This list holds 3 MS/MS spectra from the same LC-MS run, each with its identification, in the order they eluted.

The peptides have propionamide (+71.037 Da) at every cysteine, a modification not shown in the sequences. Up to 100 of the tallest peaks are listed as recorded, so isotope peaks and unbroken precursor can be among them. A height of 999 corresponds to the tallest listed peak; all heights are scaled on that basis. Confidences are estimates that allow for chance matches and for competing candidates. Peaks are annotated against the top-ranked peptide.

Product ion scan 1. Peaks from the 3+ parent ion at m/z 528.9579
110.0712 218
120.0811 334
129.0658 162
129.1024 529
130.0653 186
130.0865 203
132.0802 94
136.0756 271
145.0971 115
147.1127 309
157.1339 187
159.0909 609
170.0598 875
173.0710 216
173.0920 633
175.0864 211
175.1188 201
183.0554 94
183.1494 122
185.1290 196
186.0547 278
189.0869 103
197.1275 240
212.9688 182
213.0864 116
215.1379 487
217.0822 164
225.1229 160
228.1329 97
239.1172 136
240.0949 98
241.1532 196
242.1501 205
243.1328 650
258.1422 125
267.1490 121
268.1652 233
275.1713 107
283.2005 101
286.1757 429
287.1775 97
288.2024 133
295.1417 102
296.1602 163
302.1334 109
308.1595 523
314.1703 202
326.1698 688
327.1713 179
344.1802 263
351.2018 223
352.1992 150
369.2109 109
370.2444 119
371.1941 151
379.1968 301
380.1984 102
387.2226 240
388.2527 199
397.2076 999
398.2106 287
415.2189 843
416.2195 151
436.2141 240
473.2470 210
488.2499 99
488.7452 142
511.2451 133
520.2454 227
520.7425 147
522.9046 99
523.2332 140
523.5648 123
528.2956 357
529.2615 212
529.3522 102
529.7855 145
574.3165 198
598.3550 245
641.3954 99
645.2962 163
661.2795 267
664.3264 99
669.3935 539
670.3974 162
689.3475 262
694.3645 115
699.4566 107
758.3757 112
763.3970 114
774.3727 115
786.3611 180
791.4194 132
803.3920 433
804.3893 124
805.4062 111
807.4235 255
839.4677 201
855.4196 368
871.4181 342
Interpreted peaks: 129.1024 [y1-H2O]; 130.0865 [y1-NH3]; 147.1127 [y1]; 258.1422 [y2-NH3]; 275.1713 [y2]; 370.2444 [b4]; 388.2527 [y3]; 574.3165 [y5]; 598.3550 [b6]; 641.3954 [a7]; 669.3935 [b7]; 670.3974 [b7 M+1]; 689.3475 [y6]; 786.3611 [y7-NH3]; 803.3920 [y7]; 804.3893 [y7 M+1]
Call: KVAAIDALNDGELQK (90%)

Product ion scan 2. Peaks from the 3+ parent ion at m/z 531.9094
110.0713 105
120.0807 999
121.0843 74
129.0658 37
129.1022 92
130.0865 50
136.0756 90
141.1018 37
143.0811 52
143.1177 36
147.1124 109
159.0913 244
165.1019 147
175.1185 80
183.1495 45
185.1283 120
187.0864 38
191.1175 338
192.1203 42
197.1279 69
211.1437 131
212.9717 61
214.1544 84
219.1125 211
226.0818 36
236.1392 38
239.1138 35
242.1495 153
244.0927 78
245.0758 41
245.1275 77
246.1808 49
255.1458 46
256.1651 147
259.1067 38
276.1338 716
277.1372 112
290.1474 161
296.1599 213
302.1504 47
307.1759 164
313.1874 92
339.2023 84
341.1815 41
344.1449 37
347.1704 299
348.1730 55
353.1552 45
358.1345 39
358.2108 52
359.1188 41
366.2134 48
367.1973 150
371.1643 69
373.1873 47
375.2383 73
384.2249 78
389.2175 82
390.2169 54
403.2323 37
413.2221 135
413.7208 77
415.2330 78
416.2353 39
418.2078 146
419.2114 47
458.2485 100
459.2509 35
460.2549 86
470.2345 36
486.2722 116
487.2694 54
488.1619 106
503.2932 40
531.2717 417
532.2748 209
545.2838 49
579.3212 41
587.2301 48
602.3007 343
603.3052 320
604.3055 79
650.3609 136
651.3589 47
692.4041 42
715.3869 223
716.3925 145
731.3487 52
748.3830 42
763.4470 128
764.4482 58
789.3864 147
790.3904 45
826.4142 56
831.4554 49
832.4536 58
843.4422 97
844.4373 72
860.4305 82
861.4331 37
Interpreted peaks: 120.0807 [imm. F]; 121.0843 [imm. F M+1]; 129.1022 [y1-H2O]; 130.0865 [y1-NH3]; 147.1124 [y1]; 159.0913 [imm. W]; 226.0818 [b2-H2O]; 244.0927 [b2]; 246.1808 [y2]; 344.1449 [int DEV]; 358.1345 [int NNE]; 359.1188 [b3]; 488.1619 [b4]; 587.2301 [b5]; 789.3864 [y6]; 790.3904 [y6 M+1]; 860.4305 [y7]; 861.4331 [y7 M+1]
Call: NEDEVFAWNNEVK (99%)

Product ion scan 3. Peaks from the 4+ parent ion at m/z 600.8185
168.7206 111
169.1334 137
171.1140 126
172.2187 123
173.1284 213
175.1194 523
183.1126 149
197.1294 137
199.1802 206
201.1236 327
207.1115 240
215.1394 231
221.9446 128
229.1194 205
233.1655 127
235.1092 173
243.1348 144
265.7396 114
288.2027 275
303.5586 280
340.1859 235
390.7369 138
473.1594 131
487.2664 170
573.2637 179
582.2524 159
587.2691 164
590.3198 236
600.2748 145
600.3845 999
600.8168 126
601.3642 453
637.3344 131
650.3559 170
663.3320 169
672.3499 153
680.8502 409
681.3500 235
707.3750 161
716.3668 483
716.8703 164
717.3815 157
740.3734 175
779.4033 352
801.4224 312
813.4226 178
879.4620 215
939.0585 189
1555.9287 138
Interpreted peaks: 175.1194 [y1]; 197.1294 [b2-H2O]; 215.1394 [b2]; 587.2691 [b6]; 600.8168 [precursor⁴⁺]; 637.3344 [y12²⁺]; 672.3499 [y13-NH3²⁺]; 680.8502 [y13²⁺]; 681.3500 [y13²⁺ M+1]; 707.3750 [y14-H2O²⁺]; 716.3668 [y14²⁺]; 716.8703 [y14²⁺ M+1]; 801.4224 [y16²⁺]; 879.4620 [y8]
Call: ITEGDAVIGIASSGLHSNGFSLVR (90%)

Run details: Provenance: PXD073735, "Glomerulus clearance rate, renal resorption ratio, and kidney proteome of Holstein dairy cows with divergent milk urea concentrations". The sample is from Bos taurus. Experimental condition: strain: German Holstein; material: kidney cortex and medulla; medium: total mixed ration, 15% crude protein. The protease used was trypsin. The instrument in this experiment was Q Exactive HF.